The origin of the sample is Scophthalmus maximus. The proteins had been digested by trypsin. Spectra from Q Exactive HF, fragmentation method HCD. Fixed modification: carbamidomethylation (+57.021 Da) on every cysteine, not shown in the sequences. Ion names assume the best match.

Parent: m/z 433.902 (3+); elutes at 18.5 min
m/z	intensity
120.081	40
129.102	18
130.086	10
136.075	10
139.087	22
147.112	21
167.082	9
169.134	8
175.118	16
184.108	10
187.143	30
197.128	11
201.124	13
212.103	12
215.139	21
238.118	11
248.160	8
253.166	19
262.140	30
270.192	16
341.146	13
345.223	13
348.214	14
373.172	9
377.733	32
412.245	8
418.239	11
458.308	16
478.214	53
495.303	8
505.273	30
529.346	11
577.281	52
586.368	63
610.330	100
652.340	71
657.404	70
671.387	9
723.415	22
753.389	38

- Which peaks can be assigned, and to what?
  147.112 = y1+ +K | 262.140 = y2+ +D | 478.214 = y4+ +SE | 577.281 = y5+ +V | 270.192 = b2+ +LR | 495.303 = b4+ +PQ | 610.330 = b5+ +D | 723.415 = b6+ +I | 129.102 = y1-H2O+ | 130.086 = y1-NH3+ | 373.172 = y3-H2O+ | 253.166 = b2-NH3+ | 175.118 = b3-H2O++ | 341.146 = internal PQD

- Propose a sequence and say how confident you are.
  LRPQDIVSEDK
Estimated probability: 99%

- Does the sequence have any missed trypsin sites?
  Zero.